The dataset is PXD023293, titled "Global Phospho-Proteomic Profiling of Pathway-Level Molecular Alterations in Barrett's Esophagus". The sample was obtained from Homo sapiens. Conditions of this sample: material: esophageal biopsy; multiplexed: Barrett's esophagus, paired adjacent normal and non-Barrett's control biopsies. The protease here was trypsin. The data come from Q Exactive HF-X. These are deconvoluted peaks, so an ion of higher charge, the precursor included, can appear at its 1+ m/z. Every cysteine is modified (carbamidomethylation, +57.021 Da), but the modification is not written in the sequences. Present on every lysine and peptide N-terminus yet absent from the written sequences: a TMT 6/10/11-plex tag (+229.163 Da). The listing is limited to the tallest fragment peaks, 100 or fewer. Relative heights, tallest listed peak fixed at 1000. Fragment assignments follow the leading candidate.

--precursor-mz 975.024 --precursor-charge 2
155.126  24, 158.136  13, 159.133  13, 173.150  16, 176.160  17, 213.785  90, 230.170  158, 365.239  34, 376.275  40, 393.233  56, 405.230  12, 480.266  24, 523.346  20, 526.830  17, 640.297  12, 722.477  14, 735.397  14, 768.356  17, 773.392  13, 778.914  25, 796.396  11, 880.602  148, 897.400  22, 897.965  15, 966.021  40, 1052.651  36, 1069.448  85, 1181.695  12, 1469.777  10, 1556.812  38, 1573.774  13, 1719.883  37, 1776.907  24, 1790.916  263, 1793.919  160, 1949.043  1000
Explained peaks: y1 +K 376.275 | y2 +F 523.346 | y3 +K 880.602 | y5 +GD 1052.651 | y5^2 526.830 | y6 +E 1181.695 | y8 +CQ 1469.777 | y8^2 735.397 | y9 +S 1556.812 | y9^2 778.914 | b1 +Y 393.233 | b2 +S 480.266 | b3 +C 640.297 | b4 +Q 768.356 | b5 +E 897.400 | b7 +GD 1069.448 | b9 +KF 1573.774 | a1 365.239 | precursor-18^2 966.021 | precursor 1949.043 | intact tag 230.170
ID: YSCQEGDKFK
Conf.: 0.99
Lower-ranked matches: -
Calculated mass: 1948.0333 Da | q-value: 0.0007 | Species: Homo sapiens | Residues the ladder does not order: G6-D7